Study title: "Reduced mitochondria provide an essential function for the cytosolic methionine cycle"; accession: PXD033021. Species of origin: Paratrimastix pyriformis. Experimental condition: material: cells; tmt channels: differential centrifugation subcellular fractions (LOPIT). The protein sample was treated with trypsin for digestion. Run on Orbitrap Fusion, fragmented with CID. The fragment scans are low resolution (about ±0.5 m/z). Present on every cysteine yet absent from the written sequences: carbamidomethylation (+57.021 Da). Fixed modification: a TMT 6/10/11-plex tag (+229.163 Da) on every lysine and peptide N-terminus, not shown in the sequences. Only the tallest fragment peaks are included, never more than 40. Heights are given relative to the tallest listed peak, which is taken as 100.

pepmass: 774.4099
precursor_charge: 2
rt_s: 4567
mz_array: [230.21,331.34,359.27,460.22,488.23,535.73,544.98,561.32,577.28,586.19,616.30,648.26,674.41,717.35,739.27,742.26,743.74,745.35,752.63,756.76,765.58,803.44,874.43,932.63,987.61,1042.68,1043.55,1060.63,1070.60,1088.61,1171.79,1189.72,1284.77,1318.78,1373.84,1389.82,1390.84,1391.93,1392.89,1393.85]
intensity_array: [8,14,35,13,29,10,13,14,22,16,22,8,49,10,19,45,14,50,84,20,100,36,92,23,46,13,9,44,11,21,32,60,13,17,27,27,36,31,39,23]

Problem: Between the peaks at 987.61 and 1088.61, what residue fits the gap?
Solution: The match is threonine (T): gap 101.00, residue mass 101.05.

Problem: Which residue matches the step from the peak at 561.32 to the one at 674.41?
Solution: Subtraction gives 113.09, which matches the residue mass of leucine or isoleucine (L/I) (113.08).

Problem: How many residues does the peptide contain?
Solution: It contains 11 residues.

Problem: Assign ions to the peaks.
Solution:
  561.32 y5
  674.41 y6
  803.44 y7
  932.63 y8
  1060.63 y9
  1189.72 y10
  488.23 b2
  616.30 b3
  745.35 b4
  874.43 b5
  987.61 b6
  1088.61 b7
  1373.84 b10
  1042.68 y9-H2O
  1070.60 b7-H2O
  1284.77 b9-H2O
  331.34 a1
  717.35 a4
  359.27 y3 or b1
  460.22 y4 or a2
  765.58 precursor-H2O++
  1043.55 y9-H2O iso1

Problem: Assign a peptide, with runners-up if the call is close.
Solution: EEQEEITTLAR
Estimated confidence: 99%

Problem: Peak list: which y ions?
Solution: y5, y6, y7, y8, y9 and y10.